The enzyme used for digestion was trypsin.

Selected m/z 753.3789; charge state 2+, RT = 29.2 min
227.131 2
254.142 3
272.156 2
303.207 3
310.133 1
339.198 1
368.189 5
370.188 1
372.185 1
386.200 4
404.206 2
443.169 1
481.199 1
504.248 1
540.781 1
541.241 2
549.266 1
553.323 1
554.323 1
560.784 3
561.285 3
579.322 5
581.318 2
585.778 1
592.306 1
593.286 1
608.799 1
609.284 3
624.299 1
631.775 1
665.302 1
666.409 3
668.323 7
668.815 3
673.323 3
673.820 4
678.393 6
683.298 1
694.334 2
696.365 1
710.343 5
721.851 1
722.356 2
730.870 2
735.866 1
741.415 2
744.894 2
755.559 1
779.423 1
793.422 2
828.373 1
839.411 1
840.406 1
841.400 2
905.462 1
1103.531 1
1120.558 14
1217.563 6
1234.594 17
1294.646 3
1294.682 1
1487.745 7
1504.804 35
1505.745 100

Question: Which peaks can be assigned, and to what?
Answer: p 1505.745 | y_10 1234.594 | y_9 1120.558 | y_11^2 668.323 | y_10-NH3 1217.563 | y_5 678.393 | b_3-H2O 368.189 | y_4 579.322 | b_3 386.200 | y_10-NH3^2 609.284 | y_9^2 iso1 561.285 | y_9^2 560.784 | y_6 793.422 | b_2 272.156 | b_7 828.373 | y_9-NH3 1103.531 | y_10-H2O^2 608.799

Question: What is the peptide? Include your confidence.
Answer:
1) (cam)-LTNPTEDVFEKR - 85%

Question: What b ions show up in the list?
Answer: b2, b3 and b7.

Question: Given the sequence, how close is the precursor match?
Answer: The deviation from the calculated m/z of 753.3834 is -5.9 ppm.

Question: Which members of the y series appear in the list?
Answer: y4, y5, y6, y9, y10 and y11.

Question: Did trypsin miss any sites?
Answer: 1 left uncut: after K11.